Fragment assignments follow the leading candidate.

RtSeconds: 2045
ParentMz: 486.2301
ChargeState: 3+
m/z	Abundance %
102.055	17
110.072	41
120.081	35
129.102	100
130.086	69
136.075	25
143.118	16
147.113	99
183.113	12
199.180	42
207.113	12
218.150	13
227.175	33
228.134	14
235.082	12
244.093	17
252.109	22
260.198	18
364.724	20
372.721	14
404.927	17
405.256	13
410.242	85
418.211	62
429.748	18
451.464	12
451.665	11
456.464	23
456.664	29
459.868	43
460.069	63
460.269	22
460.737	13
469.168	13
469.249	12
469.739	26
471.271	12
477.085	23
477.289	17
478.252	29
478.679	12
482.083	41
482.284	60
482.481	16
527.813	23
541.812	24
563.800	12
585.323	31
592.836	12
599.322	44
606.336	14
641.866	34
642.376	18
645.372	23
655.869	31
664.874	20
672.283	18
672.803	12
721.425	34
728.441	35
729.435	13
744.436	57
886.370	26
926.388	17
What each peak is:
147.113 → y1 +K
218.150 → y2 +A
418.211 → y4 +PC
886.370 → y8
228.134 → b2 +IN
129.102 → y1-H2O
130.086 → y1-NH3
102.055 → E immonium
110.072 → H immonium
Best candidate: INETISHEDPCAK
Conf.: 0.90
Mods: none
Theoretical neutral mass: 1455.6664 Da
Intensity explained: 25%
Neutral mass: 1455.668 Da
Residues the ladder does not order: I1-N2, E3-I5, S6-D9, P10-C11

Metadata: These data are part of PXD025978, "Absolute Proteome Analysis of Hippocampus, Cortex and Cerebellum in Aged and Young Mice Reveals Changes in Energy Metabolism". The sample under study is from Mus musculus. Sample details: strain: C57BL/10J; extract: SDS lysate, MED FASP LysC and trypsin digest. Protease used: trypsin. Recorded with HCD fragmentation (instrument: Q Exactive HF).